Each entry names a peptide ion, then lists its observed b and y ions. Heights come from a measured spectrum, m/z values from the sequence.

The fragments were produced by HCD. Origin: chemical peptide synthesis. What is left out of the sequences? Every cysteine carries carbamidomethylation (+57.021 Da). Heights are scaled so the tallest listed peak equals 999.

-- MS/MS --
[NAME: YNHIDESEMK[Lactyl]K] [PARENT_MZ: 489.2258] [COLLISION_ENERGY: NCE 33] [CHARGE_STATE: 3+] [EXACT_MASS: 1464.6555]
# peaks
mz[147.1128]=348 [y1]
mz[278.1135]=28 [b2]
mz[304.1596]=20 [y4^2]
mz[322.1454]=158 [b5^2]
mz[347.2289]=916 [y2]
mz[386.6667]=45 [b6^2]
mz[415.1725]=655 [b3]
mz[430.1827]=24 [b7^2]
mz[478.2694]=999 [y3]
mz[528.2565]=154 [b4]
mz[594.7819]=48 [y9^2]
mz[607.3120]=361 [y4]
mz[643.2834]=391 [b5]
mz[651.8033]=33 [y10^2]
mz[694.3440]=402 [y5]
mz[772.3260]=221 [b6]
mz[823.3866]=60 [y6]
mz[859.3581]=50 [b7]
mz[938.4135]=98 [y7]
mz[988.4007]=33 [b8]
mz[1051.4976]=66 [y8]

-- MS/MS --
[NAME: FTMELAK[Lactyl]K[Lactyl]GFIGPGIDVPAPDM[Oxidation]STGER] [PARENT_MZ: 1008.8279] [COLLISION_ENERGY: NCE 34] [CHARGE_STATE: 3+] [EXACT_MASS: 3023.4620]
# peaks
mz[175.1190]=189 [y1]
mz[181.0951]=18 [y3^2]
mz[249.1234]=69 [b2]
mz[361.1830]=49 [y3]
mz[380.1638]=24 [b3]
mz[454.6925]=418 [y8^2]
mz[462.2307]=42 [y4]
mz[490.2111]=43 [y9^2]
mz[509.2065]=60 [b4]
mz[538.7375]=137 [y10^2]
mz[549.2627]=80 [y5]
mz[588.2717]=27 [y11^2]
mz[622.2905]=50 [b5]
mz[693.3276]=55 [b6]
mz[696.2981]=138 [y6]
mz[811.3251]=69 [y7]
mz[893.4437]=80 [b7]
mz[908.3778]=224 [y8]
mz[979.4149]=37 [y9]
mz[1076.4677]=999 [y10]
mz[1093.5598]=63 [b8]
mz[1150.5813]=83 [b9]
mz[1175.5361]=95 [y11]
mz[1290.5631]=169 [y12]
mz[1297.6497]=47 [b10]

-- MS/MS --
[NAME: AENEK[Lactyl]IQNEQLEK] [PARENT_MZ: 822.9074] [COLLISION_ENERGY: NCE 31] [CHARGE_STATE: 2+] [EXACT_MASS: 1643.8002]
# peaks
mz[147.1128]=405 [y1]
mz[201.0870]=458 [b2]
mz[276.1554]=317 [y2]
mz[315.1299]=309 [b3]
mz[389.2395]=327 [y3]
mz[444.1725]=895 [b4]
mz[501.2667]=70 [y8^2]
mz[517.2980]=273 [y4]
mz[564.7620]=26 [b9^2]
mz[601.3248]=114 [y9^2]
mz[644.2886]=417 [b5]
mz[646.3406]=214 [y5]
mz[665.8461]=3 [y10^2]
mz[757.3727]=124 [b6]
mz[760.3835]=484 [y6]
mz[885.4312]=7 [b7]
mz[888.4421]=977 [y7]
mz[1001.5262]=999 [y8]
mz[1128.5167]=4 [b9]
mz[1201.6423]=428 [y9]
mz[1256.5753]=6 [b10]
mz[1330.6849]=122 [y10]
mz[1444.7278]=54 [y11]

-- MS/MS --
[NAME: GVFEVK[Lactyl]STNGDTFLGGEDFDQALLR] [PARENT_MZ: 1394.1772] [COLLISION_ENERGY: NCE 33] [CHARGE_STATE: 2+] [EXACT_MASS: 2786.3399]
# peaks
mz[175.1190]=754 [y1]
mz[288.2030]=429 [y2]
mz[304.1656]=380 [b3]
mz[433.2082]=458 [b4]
mz[532.2766]=285 [b5]
mz[600.3828]=695 [y5]
mz[862.4781]=405 [y7]
mz[977.5051]=280 [y8]
mz[1163.5691]=330 [y10]
mz[1220.5906]=999 [y11]
mz[1333.6747]=736 [y12]
mz[1480.7430]=305 [y13]
mz[1581.7908]=526 [y14]
mz[1753.8391]=315 [y16]

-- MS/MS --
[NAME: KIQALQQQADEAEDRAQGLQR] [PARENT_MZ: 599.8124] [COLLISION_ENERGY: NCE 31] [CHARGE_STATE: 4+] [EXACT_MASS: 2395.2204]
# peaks
mz[175.1190]=274 [y1]
mz[208.6344]=14 [y3^2]
mz[277.6867]=7 [b5^2]
mz[303.1775]=31 [y2]
mz[341.7159]=79 [b6^2]
mz[370.2449]=96 [b3]
mz[405.7452]=69 [b7^2]
mz[414.7436]=166 [y7^2]
mz[416.2616]=3 [y3]
mz[469.7745]=131 [b8^2]
mz[472.2570]=343 [y8^2]
mz[473.2831]=40 [y4]
mz[505.2931]=21 [b9^2]
mz[536.7783]=156 [y9^2]
mz[554.3661]=301 [b5]
mz[572.2969]=318 [y10^2]
mz[599.3026]=999 [b16^3]
mz[636.8182]=310 [y11^2]
mz[682.4246]=160 [b6]
mz[694.3317]=549 [y12^2]
mz[729.8502]=648 [y13^2]
mz[784.8812]=66 [b14^2]
mz[793.8795]=261 [y14^2]
mz[810.4832]=85 [b7]
mz[828.4799]=14 [y7]
mz[857.9088]=82 [y15^2]
mz[898.4503]=46 [b16^2]
mz[938.5418]=16 [b8]
mz[978.4801]=4 [y17^2]
mz[1009.5789]=47 [b9]

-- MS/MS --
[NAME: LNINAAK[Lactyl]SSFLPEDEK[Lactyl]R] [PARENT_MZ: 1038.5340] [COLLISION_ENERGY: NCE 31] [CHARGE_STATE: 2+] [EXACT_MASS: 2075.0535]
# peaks
mz[175.1190]=118 [y1]
mz[228.1343]=359 [b2]
mz[341.2183]=74 [b3]
mz[375.2350]=78 [y2]
mz[455.2613]=76 [b4]
mz[486.2614]=12 [b9^2]
mz[504.2776]=143 [y3]
mz[526.2984]=119 [b5]
mz[597.3355]=97 [b6]
mz[616.3377]=11 [b11^2]
mz[619.3046]=90 [y4]
mz[640.3119]=9 [y10^2]
mz[740.3699]=12 [y11^2]
mz[748.3472]=27 [y5]
mz[775.8885]=9 [y12^2]
mz[797.4516]=79 [b7]
mz[811.4070]=6 [y13^2]
mz[845.4000]=999 [y6]
mz[868.4285]=30 [y14^2]
mz[884.4836]=23 [b8]
mz[958.4840]=261 [y7]
mz[971.5156]=9 [b9]
mz[981.9920]=4 [y16^2]
mz[1105.5524]=156 [y8]
mz[1118.5841]=20 [b10]
mz[1192.5845]=220 [y9]
mz[1231.6681]=29 [b11]
mz[1279.6165]=428 [y10]
mz[1328.7208]=3 [b12]
mz[1479.7325]=217 [y11]
mz[1550.7697]=159 [y12]
mz[1621.8068]=44 [y13]
mz[1701.8330]=3 [b15]
mz[1735.8497]=35 [y14]
mz[1848.9338]=9 [y15]

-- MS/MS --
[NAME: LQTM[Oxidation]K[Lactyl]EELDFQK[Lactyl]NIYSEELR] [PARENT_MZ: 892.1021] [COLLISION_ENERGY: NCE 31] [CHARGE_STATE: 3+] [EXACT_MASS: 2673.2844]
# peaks
mz[175.1190]=999 [y1]
mz[242.1499]=311 [b2]
mz[288.2030]=479 [y2]
mz[317.1638]=133 [y5^2]
mz[343.1976]=52 [b3]
mz[474.7208]=152 [b7^2]
mz[490.2330]=640 [b4]
mz[512.2589]=121 [y8^2]
mz[531.2628]=69 [b8^2]
mz[546.2882]=23 [y4]
mz[633.3203]=858 [y5]
mz[676.3463]=80 [y10^2]
mz[796.3835]=906 [y6]
mz[807.3939]=110 [y12^2]
mz[819.3917]=119 [b6]
mz[909.4677]=49 [y7]
mz[928.4573]=15 [y14^2]
mz[948.4343]=229 [b7]
mz[992.9786]=80 [y15^2]
mz[1023.5106]=415 [y8]
mz[1061.5183]=102 [b8]
mz[1176.5453]=142 [b9]
mz[1194.0516]=29 [b18^2]
mz[1217.0781]=212 [y18^2]
mz[1223.6266]=501 [y9]
mz[1323.6136]=21 [b10]
mz[1351.6852]=57 [y10]
mz[1451.6722]=96 [b11]
mz[1651.7883]=51 [b12]

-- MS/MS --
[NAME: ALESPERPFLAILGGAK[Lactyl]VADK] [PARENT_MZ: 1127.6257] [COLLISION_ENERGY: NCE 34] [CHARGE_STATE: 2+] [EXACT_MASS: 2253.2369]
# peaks
mz[147.1128]=502 [y1]
mz[185.1284]=245 [b2]
mz[262.1397]=550 [y2]
mz[314.1711]=72 [b3]
mz[333.1768]=999 [y3]
mz[432.2453]=559 [y4]
mz[570.8060]=96 [b10^2]
mz[606.3246]=325 [b11^2]
mz[632.3614]=293 [y5]
mz[662.8666]=132 [b12^2]
mz[703.3985]=125 [y6]
mz[719.4086]=75 [b13^2]
mz[760.4199]=176 [y7]
mz[783.3995]=291 [b7]
mz[814.4802]=94 [y15^2]
mz[817.4414]=456 [y8]
mz[927.5278]=85 [y17^2]
mz[930.5255]=230 [y9]
mz[971.0438]=325 [y18^2]
mz[1027.5208]=155 [b9]
mz[1035.5652]=56 [y19^2]
mz[1114.6466]=128 [y11]
mz[1140.6047]=244 [b10]
mz[1211.6418]=589 [b11]
mz[1324.7260]=733 [b12]
mz[1437.8101]=526 [b13]
mz[1471.8519]=188 [y14]
mz[1494.8315]=328 [b14]
mz[1551.8529]=256 [b15]
mz[1622.8900]=676 [b16]
mz[1823.0061]=241 [b17]
mz[1922.0746]=173 [b18]